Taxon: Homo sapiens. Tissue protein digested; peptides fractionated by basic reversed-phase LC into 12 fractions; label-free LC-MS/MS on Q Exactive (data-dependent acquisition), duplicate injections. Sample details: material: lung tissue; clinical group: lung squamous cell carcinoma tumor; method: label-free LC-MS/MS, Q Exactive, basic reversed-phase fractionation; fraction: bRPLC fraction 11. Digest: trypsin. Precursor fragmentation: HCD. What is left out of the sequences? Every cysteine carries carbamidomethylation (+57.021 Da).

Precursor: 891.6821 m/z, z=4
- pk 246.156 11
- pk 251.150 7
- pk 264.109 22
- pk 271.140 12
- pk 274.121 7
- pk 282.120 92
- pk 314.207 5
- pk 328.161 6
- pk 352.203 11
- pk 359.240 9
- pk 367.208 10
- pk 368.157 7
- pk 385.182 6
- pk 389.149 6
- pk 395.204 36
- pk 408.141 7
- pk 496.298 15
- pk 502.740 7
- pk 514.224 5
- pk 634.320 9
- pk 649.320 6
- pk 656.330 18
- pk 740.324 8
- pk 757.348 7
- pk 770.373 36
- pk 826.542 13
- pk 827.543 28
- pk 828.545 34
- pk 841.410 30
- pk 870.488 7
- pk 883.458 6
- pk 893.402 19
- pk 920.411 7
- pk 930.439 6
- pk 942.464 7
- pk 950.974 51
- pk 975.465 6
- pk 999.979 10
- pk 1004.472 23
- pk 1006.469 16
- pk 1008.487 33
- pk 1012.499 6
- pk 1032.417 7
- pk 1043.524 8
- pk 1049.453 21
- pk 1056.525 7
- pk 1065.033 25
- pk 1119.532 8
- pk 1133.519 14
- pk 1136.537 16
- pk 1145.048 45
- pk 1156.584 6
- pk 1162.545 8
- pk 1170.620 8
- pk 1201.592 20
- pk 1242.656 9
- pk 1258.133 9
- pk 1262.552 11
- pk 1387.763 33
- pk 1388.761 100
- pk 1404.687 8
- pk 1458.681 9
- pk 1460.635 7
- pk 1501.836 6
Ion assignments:
ion	m/z
y16++	950.97
y19++	1145.05
y6+	770.37
y17++	1008.49
y7+	841.41
y18++	1065.03
y8+	1004.47
b8+	1049.45
y20++	1201.59
y5+	656.33
y19-NH3++	1136.54
y4+	496.30
y9+	1133.52
b2+	271.14
y2+	246.16
y10+	1262.55
y17-NH3++	999.98
y3+	359.24
y21++	1258.13
y16+++	634.32
y12+	1458.68
b9+	1162.55
b6-NH3+	740.32
int. DYE	408.14
b6+	757.35
y16-NH3++	942.46
b3-NH3+	368.16
y18-NH3++	1056.53
b7+	920.41
int. HL	251.15
int. LC	274.12
y8++	502.74
int. CLD	389.15
b3+	385.18
b4+	514.22
Rank 1: (carb)-NLNEKDYELLCLDGTRKPVEEYANCHLAR
Est. probability: 99%
Alternative assignments: none in contention
PTMs: carbamylation on the N-terminus
Theoretical neutral mass: 3562.6933 Da
Intensity explained: 50%
Cleavages seen: 21 of 28
Organism: Homo sapiens
Precursor neutral mass: 3562.699 Da
Order taken from the database: N1-L2, K5-D6, G14-K17, P18-V19, A28-R29